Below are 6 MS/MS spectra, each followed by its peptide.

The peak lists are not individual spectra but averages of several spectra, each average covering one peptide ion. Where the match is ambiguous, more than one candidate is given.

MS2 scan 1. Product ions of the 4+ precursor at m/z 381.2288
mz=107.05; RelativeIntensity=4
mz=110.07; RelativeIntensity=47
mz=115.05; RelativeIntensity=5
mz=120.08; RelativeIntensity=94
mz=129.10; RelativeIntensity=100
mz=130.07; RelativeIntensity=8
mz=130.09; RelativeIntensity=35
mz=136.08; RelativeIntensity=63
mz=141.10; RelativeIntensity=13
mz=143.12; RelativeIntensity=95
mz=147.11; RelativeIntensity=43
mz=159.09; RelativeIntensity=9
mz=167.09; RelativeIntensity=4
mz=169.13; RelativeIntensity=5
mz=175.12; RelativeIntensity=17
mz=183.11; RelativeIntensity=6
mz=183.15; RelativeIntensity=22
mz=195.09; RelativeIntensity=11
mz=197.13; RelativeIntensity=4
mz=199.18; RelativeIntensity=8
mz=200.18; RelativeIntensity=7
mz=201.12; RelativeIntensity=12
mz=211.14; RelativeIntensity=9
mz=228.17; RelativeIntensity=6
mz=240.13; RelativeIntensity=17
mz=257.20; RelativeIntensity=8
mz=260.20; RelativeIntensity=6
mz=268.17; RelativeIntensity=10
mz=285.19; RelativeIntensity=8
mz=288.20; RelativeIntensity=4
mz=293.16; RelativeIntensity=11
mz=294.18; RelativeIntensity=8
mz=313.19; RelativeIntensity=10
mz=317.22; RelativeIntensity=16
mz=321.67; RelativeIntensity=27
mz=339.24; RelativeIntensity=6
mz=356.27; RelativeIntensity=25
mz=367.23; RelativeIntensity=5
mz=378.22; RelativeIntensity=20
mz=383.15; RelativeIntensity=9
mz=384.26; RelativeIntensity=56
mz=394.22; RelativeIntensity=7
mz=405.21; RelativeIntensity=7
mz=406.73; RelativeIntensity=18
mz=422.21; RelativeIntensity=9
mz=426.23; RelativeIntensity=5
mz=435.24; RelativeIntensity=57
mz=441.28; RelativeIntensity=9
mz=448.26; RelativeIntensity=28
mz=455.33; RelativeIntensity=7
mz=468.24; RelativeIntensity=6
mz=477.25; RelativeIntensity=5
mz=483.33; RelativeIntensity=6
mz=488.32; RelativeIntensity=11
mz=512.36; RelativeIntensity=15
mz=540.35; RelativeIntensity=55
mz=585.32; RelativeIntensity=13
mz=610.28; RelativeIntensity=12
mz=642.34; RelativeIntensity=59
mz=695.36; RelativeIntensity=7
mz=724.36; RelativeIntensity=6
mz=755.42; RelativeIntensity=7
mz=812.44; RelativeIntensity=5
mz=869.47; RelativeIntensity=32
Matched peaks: 147.11 -> y(1) +K; 260.20 -> y(2) +I; 317.22 -> y(3) +G; 448.26 -> y(4) +M; 585.32 -> y(5) +H; 293.16 -> y(5)(2+); 642.34 -> y(6) +G; 321.67 -> y(6)(2+); 755.42 -> y(7) +L; 378.22 -> y(7)(2+); 812.44 -> y(8) +G; 406.73 -> y(8)(2+); 869.47 -> y(9) +G; 435.24 -> y(9)(2+); 228.17 -> b(2) +KV; 285.19 -> b(3) +G; 384.26 -> b(4) +V; 483.33 -> b(5) +V; 540.35 -> b(6) +G; 129.10 -> y(1)-18; 130.09 -> y(1)-17; 211.14 -> b(2)-17; 268.17 -> b(3)-17; 367.23 -> b(4)-17; 200.18 -> a(2); 257.20 -> a(3); 356.27 -> a(4); 455.33 -> a(5); 512.36 -> a(6); 115.05 -> internal GG; 167.09 -> internal GH-28; 195.09 -> internal GH; 313.19 -> internal GVVG; 383.15 -> internal GHMG; 110.07 -> imm(H)
Peptide call: KVGVVGIGGLGHMGIK
ID confidence: 99%
Also possible: nothing close
Backbone bonds with an ion: 14 of 15
Source protein: Aldehyde reductase YahK (yahK, P75691)

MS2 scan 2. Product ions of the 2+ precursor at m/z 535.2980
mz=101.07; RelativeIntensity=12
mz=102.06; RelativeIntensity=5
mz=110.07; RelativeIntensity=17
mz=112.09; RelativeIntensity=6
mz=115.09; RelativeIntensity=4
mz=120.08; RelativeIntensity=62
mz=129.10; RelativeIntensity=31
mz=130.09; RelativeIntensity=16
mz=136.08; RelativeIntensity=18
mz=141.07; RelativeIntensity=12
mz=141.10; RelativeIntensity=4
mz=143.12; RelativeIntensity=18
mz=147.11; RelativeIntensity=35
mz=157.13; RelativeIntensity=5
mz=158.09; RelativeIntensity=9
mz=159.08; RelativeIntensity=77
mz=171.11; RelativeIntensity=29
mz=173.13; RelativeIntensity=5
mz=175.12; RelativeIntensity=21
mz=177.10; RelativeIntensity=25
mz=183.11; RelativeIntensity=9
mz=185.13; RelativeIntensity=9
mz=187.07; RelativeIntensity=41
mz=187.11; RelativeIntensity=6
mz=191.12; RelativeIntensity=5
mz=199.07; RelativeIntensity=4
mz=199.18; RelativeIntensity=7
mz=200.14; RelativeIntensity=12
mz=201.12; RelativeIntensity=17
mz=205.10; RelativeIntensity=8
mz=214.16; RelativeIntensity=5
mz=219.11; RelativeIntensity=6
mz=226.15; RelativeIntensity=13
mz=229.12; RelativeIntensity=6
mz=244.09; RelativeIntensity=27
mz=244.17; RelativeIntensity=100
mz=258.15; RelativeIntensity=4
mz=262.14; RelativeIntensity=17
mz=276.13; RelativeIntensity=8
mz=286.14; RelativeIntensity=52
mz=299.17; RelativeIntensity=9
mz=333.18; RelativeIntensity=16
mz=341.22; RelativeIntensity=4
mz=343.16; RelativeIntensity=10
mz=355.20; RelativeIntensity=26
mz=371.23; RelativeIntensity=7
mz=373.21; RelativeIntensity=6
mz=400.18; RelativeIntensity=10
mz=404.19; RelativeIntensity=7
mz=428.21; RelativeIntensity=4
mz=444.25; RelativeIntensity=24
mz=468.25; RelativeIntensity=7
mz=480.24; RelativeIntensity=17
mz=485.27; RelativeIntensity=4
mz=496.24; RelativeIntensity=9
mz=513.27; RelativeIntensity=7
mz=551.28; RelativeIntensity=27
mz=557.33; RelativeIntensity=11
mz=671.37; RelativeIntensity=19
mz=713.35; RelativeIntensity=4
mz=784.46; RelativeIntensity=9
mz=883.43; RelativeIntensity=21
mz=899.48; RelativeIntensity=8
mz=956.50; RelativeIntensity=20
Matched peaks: 147.11 -> y(1) +K; 244.17 -> y(2) +P; 373.21 -> y(3) +E; 444.25 -> y(4) +A; 557.33 -> y(5) +I; 671.37 -> y(6) +N; 784.46 -> y(7) +L; 899.48 -> y(8) +D; 956.50 -> y(9) +G; 171.11 -> b(2) +LG; 286.14 -> b(3) +D; 513.27 -> b(5) +LN; 129.10 -> y(1)-18; 130.09 -> y(1)-17; 226.15 -> y(2)-18; 355.20 -> y(3)-18; 496.24 -> b(5)-17; 143.12 -> a(2); 258.15 -> a(3); 485.27 -> a(5); 299.17 -> internal NIA; 341.22 -> internal LNI; 343.16 -> internal DLN; 400.18 -> internal GDLN; 428.21 -> internal NIAE; 102.06 -> imm(E)
Peptide call: LGDLNIAEPK
ID confidence: 99%
Also possible: nothing close
Backbone bonds with an ion: 9 of 9
Source protein: Acetyl-coenzyme A carboxylase carboxyl transferase subunit beta (accD, P0A9Q5)

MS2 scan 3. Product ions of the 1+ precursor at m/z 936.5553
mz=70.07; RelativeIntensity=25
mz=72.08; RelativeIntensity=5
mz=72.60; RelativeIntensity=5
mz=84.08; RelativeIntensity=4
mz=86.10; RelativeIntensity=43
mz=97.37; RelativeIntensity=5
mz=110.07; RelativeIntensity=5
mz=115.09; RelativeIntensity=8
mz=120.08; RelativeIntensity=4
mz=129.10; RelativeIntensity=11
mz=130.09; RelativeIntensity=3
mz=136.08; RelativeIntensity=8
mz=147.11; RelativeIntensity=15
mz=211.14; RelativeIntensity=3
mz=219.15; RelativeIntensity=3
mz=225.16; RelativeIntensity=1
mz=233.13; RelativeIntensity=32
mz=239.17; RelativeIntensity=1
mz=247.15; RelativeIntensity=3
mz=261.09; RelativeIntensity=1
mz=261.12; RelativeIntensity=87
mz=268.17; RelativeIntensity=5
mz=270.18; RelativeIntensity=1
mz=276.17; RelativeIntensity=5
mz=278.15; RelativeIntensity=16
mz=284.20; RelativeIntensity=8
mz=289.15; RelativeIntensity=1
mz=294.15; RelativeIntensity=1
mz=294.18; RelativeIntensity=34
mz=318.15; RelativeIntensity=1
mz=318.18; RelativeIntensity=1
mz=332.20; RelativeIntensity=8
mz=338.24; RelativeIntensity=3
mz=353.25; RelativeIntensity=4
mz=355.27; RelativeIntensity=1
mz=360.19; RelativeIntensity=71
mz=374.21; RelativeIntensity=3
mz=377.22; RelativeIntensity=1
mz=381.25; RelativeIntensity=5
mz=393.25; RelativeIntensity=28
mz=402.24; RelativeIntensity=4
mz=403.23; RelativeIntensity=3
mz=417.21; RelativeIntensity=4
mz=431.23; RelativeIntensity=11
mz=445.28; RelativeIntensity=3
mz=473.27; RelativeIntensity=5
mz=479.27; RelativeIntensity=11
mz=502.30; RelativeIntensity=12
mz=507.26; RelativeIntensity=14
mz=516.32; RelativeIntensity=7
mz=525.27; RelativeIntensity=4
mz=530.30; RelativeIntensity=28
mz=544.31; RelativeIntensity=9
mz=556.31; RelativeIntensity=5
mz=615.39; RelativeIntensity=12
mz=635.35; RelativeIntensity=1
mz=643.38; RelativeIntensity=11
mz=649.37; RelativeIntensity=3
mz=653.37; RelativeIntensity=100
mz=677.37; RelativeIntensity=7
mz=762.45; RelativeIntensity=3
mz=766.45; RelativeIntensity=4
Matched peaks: 147.11 -> y(1) +K; 294.18 -> y(2) +F; 393.25 -> y(3) +V; 556.31 -> y(4) +Y; 653.37 -> y(5) +P; 766.45 -> y(6) +I; 284.20 -> b(3) +LGI; 381.25 -> b(4) +P; 544.31 -> b(5) +Y; 643.38 -> b(6) +V; 129.10 -> y(1)-18; 276.17 -> y(2)-18; 353.25 -> a(4); 516.32 -> a(5); 615.39 -> a(6); 211.14 -> internal IP; 219.15 -> internal VF-28; 233.13 -> internal PY-28; 247.15 -> internal VF; 261.12 -> internal PY; 268.17 -> internal GIP; 360.19 -> internal PYV; 374.21 -> internal IPY; 431.23 -> internal GIPY; 473.27 -> internal IPYV; 507.26 -> internal PYVF; 70.07 -> imm(P); 72.08 -> imm(V); 84.08 -> imm(K-17); 86.10 -> imm(L/I); 120.08 -> imm(F); 136.08 -> imm(Y)
Peptide call: LGIPYVFK
ID confidence: 99%
Also possible: nothing close
Backbone bonds with an ion: 6 of 7
Source protein: 2-dehydro-3-deoxyphosphooctonate aldolase (kdsA, P0A715)

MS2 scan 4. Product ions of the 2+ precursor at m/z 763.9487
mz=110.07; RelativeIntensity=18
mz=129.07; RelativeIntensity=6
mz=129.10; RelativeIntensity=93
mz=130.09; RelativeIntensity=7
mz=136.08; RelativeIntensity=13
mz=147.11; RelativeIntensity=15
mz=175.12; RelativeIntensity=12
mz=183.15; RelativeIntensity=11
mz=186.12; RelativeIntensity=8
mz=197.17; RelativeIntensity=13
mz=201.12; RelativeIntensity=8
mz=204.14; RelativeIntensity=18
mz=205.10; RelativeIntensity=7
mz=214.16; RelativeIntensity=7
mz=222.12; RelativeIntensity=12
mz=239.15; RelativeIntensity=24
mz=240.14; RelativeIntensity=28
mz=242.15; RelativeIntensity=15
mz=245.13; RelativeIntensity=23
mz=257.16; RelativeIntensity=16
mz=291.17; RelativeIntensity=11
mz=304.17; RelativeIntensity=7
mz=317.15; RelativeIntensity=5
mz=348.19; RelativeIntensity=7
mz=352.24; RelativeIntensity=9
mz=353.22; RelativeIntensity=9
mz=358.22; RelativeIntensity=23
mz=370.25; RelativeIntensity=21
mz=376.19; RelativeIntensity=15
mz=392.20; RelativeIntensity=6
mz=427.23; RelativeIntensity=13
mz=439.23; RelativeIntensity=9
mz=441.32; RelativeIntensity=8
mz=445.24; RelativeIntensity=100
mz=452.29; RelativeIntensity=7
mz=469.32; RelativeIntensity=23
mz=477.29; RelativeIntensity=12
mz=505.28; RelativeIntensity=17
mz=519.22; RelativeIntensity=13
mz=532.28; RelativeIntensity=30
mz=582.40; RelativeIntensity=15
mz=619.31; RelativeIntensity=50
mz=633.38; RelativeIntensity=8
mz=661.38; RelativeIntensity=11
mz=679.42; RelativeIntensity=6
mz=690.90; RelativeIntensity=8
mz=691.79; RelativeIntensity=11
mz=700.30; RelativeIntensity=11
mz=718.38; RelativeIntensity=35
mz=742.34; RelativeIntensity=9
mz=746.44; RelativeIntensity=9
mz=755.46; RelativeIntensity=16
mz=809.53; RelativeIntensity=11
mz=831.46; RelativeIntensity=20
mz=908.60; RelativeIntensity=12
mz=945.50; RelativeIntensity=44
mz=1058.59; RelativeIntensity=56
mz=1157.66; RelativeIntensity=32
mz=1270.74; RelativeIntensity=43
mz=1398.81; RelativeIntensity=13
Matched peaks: 147.11 -> y(1) +K; 204.14 -> y(2) +G; 291.17 -> y(3) +S; 348.19 -> y(4) +G; 445.24 -> y(5) +P; 532.28 -> y(6) +S; 619.31 -> y(7) +S; 718.38 -> y(8) +V; 831.46 -> y(9) +L; 945.50 -> y(10) +N; 1058.59 -> y(11) +L; 1157.66 -> y(12) +V; 1270.74 -> y(13) +L; 1398.81 -> y(14) +Q; 257.16 -> b(2) +KQ; 370.25 -> b(3) +L; 469.32 -> b(4) +V; 582.40 -> b(5) +L; 809.53 -> b(7) +NL; 908.60 -> b(8) +V; 690.90 -> b(14)(2+); 129.10 -> y(1)-18; 130.09 -> y(1)-17; 186.12 -> y(2)-18; 427.23 -> y(5)-18; 239.15 -> b(2)-18; 240.14 -> b(2)-17; 352.24 -> b(3)-18; 353.22 -> b(3)-17; 452.29 -> b(4)-17; 679.42 -> b(6)-17; 441.32 -> a(4); 214.16 -> internal QL-28; 242.15 -> internal QL
Peptide call: KQLVLNLVSSPGSGK
ID confidence: 99%
Also possible: nothing close
Backbone bonds with an ion: 14 of 14
Source protein: Hydrogenase maturation factor HypB (hypB, P0AAN3)

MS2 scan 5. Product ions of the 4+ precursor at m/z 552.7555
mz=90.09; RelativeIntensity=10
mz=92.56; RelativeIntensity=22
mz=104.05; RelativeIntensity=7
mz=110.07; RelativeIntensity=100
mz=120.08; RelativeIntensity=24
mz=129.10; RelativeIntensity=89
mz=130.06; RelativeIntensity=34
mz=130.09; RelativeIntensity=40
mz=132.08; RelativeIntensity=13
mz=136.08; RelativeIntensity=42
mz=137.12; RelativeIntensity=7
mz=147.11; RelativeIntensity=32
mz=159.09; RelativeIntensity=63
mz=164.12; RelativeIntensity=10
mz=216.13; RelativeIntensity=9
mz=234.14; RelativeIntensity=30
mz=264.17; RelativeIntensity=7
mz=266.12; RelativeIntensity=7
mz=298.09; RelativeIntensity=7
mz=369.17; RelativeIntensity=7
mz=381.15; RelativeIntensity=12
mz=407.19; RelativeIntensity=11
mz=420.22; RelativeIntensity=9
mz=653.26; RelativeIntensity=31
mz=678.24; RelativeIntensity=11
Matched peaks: 147.11 -> y(1) +K; 234.14 -> y(2) +S; 420.22 -> y(3) +W; 407.19 -> b(3) +KYD; 653.26 -> b(5) +MD; 129.10 -> y(1)-18; 130.09 -> y(1)-17; 216.13 -> y(2)-18; 264.17 -> a(2); 266.12 -> internal HQ; 298.09 -> internal CGH; 381.15 -> internal HQD; 104.05 -> imm(M); 110.07 -> imm(H); 120.08 -> imm(F); 136.08 -> imm(Y); 159.09 -> imm(W)
Peptide call: KYDMDLVVCGHHQDFWSK
ID confidence: 90%
Also possible: nothing close
Backbone bonds with an ion: 5 of 17
Source protein: Universal stress protein A (uspA, P0AED0)

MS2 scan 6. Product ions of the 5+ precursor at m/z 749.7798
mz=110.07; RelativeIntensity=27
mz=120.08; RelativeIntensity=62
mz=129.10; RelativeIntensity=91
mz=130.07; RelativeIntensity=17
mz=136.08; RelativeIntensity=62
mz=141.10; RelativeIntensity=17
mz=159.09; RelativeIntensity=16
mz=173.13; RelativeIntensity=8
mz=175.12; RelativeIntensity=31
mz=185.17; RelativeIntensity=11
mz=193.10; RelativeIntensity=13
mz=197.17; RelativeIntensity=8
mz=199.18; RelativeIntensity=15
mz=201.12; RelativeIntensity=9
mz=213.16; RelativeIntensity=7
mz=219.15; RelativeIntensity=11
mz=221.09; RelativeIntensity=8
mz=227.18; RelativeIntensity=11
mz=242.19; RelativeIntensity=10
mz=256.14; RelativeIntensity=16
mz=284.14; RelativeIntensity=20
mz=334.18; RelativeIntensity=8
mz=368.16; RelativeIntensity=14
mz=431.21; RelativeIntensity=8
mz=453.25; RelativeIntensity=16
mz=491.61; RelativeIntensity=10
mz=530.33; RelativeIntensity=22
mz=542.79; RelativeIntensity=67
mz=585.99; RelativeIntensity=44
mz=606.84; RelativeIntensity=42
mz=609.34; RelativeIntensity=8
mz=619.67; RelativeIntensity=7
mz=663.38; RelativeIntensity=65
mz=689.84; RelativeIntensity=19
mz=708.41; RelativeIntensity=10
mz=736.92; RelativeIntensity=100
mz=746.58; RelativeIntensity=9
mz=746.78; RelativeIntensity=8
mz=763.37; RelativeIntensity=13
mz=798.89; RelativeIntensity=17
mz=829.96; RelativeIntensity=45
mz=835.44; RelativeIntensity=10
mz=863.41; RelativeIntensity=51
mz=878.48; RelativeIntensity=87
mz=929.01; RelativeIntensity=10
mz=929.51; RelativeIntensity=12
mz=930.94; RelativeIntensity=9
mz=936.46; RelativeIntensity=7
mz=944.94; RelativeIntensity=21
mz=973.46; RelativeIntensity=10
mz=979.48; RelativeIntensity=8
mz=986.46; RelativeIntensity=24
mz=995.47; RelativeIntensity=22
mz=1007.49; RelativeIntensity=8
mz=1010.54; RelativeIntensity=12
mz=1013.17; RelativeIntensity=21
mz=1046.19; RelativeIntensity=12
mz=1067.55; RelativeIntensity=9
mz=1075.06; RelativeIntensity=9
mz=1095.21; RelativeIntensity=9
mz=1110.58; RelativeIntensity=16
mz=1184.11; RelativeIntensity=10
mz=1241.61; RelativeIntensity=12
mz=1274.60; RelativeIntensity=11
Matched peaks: 175.12 -> y(1) +R; 530.33 -> y(4) +LIE; 542.79 -> y(9)(2+); 606.84 -> y(10)(2+) +K; 663.38 -> y(11)(2+) +I; 736.92 -> y(12)(2+) +F; 491.61 -> y(12)(3+); 829.96 -> y(13)(2+) +W; 878.48 -> y(14)(2+) +P; 585.99 -> y(14)(3+); 929.01 -> y(15)(2+) +T; 619.67 -> y(15)(3+); 1010.54 -> y(16)(2+) +Y; 1075.06 -> y(17)(2+) +E; 1110.58 -> y(18)(2+) +A; 1184.11 -> y(19)(2+) +F; 835.44 -> y(20)(3+) +H; 936.46 -> y(23)(3+) +SSE; 979.48 -> y(24)(3+) +E; 1013.17 -> y(25)(3+) +T; 1046.19 -> y(26)(3+) +V; 1095.21 -> y(27)(3+) +F; 242.19 -> b(2) +KL; 609.34 -> b(5) +GYF; 708.41 -> b(6) +V; 1241.61 -> b(11); 689.84 -> b(12)(2+) +H; 763.37 -> b(13)(2+) +F; 798.89 -> b(14)(2+) +A; 863.41 -> b(15)(2+) +E; 944.94 -> b(16)(2+) +Y; 995.47 -> b(17)(2+) +T; 1067.55 -> y(9)-17; 141.10 -> b(3)-18(2+); 986.46 -> b(17)-18(2+); 173.13 -> internal VT-28; 193.10 -> internal GY-28; 199.18 -> internal LI-28; 201.12 -> internal VT; 221.09 -> internal GY; 227.18 -> internal LI; 256.14 -> internal PW-28; 284.14 -> internal PW; 334.18 -> internal LGY; 368.16 -> internal GYF; 431.21 -> internal PWF; 110.07 -> imm(H); 120.08 -> imm(F); 136.08 -> imm(Y); 159.09 -> imm(W); 929.51 -> y(15)(2+) iso1
Peptide call: KLGYFVTESSEHFAEYTPWFIKPGREDLIER
ID confidence: 99%
Also possible: nothing close
Backbone bonds with an ion: 20 of 30
Source protein: Alpha-galactosidase (melA, P06720)

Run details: The specimen is from Escherichia coli. Precursors were fragmented using HCD.